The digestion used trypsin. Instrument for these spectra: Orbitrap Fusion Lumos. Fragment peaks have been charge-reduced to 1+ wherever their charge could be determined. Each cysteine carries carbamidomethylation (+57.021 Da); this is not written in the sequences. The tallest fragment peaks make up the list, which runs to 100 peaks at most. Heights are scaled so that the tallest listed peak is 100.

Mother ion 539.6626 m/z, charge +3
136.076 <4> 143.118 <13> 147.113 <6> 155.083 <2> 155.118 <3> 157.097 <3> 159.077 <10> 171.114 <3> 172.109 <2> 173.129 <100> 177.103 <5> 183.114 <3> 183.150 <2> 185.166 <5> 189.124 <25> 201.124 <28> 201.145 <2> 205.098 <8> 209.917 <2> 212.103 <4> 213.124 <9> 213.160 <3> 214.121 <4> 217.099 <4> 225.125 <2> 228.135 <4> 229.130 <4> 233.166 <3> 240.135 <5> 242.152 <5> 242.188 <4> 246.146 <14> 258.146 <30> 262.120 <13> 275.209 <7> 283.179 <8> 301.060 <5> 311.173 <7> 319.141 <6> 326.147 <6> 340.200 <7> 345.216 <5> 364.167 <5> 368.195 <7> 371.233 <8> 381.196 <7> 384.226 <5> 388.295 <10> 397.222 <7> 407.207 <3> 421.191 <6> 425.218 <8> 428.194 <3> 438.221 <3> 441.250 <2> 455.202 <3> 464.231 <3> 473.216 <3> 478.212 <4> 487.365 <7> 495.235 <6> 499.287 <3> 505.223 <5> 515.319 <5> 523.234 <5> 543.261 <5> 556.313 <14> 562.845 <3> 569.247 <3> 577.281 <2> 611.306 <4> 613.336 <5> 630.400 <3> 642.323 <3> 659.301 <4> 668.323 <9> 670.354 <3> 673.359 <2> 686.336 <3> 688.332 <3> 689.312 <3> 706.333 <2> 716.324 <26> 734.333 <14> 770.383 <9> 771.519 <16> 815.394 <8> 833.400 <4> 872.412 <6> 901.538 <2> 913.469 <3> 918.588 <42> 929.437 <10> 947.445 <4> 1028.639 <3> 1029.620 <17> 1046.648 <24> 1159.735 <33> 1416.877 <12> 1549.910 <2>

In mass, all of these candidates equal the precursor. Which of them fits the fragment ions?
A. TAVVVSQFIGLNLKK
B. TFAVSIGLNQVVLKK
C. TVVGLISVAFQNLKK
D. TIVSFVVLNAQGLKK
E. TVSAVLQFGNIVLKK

Option E. Matched b and y ion counts: 4 for A, 4 for B, 6 for C, 3 for D and 10 for E.

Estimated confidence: 0.99
Peak annotations:
147.11: y1+
275.21: y2+
388.30: y3+
487.37: y4+
771.52: y7+
918.59: y8+
1046.65: y9+
1159.74: y10+
1416.88: y13+
201.12: b2+
1029.62: y9-NH3+
515.32: y9-NH3++
183.11: b2-H2O+
173.13: a2+
240.14: int. VSA-H2O
258.15: int. VSA
319.14: int. FGN
371.23: int. SAVL
384.23: int. GNIV